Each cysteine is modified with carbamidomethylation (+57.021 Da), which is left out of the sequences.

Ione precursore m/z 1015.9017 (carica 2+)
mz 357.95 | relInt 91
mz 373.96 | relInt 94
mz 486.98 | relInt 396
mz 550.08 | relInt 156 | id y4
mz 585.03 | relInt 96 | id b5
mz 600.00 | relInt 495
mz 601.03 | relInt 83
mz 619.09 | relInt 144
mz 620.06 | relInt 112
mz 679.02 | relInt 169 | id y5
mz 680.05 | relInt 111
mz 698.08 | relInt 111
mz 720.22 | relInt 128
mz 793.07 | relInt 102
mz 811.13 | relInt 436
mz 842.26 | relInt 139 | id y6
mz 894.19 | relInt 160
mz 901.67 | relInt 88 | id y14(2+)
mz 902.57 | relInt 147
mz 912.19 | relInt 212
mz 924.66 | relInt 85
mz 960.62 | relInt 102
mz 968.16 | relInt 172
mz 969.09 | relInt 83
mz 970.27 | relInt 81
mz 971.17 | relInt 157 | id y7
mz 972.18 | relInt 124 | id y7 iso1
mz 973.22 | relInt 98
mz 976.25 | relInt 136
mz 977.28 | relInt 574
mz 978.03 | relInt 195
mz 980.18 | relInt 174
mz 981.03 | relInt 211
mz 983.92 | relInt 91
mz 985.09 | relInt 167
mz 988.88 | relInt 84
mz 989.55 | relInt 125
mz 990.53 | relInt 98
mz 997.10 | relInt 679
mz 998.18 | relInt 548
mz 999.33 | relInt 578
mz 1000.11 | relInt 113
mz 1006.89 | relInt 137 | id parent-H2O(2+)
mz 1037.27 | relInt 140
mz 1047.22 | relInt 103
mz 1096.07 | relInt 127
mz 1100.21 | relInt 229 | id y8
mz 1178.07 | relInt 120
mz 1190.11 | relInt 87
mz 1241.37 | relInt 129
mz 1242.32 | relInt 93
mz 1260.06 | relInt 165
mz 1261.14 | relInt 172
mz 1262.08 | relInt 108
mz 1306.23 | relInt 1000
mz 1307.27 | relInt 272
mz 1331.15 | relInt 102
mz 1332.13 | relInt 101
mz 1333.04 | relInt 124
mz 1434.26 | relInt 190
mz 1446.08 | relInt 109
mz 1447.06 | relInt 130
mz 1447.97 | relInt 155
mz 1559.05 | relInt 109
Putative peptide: DLNELDACEEYEDEMR (confidence 0.90)
PTMs: only the fixed ones
Precursor mass error: +0.4 ppm
Observed mass: 2029.789 Da

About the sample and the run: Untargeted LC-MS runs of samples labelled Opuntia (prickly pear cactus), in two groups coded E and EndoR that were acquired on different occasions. Digestion protease: trypsin. Spectra were acquired by CID fragmentation. Low-resolution MS/MS; allow 0.5 m/z on fragment masses.